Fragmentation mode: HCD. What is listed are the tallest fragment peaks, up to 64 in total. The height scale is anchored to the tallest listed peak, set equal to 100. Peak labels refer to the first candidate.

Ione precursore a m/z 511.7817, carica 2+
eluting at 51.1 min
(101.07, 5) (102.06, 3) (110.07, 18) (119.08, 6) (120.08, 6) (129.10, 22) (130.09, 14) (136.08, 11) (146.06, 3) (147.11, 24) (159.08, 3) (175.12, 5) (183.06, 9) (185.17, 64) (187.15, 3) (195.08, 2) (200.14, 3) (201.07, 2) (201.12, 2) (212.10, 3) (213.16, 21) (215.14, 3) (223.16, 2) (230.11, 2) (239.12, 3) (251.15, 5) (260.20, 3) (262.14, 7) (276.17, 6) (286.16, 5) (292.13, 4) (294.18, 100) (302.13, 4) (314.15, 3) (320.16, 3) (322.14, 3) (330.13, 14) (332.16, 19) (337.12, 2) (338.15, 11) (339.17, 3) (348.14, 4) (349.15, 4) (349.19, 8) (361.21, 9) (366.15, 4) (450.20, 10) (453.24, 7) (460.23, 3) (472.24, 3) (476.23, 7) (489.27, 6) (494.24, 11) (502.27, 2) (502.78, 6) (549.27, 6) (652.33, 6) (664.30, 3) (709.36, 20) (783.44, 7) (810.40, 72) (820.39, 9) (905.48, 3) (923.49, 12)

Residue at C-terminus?
Lysine (K)

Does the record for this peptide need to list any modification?
No, nothing to report.

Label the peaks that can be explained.
y1 +K	147.11
y2 +D	262.14
y3 +V	361.21
y4 +Q	489.27
y5 +Y	652.33
y6 +G	709.36
y7 +T	810.40
y8 +L	923.49
b2 +VL	213.16
y1-H2O	129.10
y1-NH3	130.09
y4-NH3	472.24
y8-H2O	905.48
y8-H2O(2+)	453.24
a2	185.17
precursor-H2O(2+)	502.78
int(TG)	159.08
int(LT-CO)	187.15
int(LT)	215.14
int(YQ)	292.13
int(TGY)	322.14
int(GYQ)	349.15
int(TGYQ)	450.20
immonium Q	101.07
immonium Y	136.08

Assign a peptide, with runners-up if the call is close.
VLTGYQVDK, very strong, 99%